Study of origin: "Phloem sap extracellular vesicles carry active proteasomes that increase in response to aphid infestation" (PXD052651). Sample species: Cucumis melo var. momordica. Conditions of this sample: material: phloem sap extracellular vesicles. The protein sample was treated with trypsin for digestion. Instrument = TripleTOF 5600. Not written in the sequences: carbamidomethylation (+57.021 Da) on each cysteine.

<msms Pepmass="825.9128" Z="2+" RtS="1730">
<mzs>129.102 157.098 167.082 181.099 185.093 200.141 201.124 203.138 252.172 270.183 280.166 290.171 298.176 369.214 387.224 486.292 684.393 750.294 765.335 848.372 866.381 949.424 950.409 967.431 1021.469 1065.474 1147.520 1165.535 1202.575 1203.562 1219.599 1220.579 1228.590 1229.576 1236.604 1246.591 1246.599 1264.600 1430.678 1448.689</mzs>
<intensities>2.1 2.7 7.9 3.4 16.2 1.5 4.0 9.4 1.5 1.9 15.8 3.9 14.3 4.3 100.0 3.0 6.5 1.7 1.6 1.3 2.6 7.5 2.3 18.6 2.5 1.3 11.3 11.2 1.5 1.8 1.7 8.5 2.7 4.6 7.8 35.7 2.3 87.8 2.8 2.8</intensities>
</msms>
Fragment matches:
  387.224 y4
  1264.600 b12
  1246.591 b12-H2O
  967.431 b9
  185.093 int. PS
  280.166 int. PTV-H2O
  298.176 int. PTV
  1147.520 b11-H2O
  1165.535 b11
  203.138 y2
  167.082 int. PS-H2O
  1236.604 a12
  949.424 b9-H2O
  684.393 y7
  369.214 y4-H2O
  201.124 int. TV
  290.171 y3
  486.292 y5
  1430.678 b14-H2O
  1448.689 b14
  157.098 int. PS-CO
  866.381 b8
  950.409 b9-NH3
  765.335 b7
  200.141 b2
  848.372 b8-H2O
Candidate: AKFSNGCTTPTVPSLA
P(correct): 99%
Molecular formula: C71H115N19O24S; Calculated mass: 1649.8083 Da; Protein's organism: Cucumis melo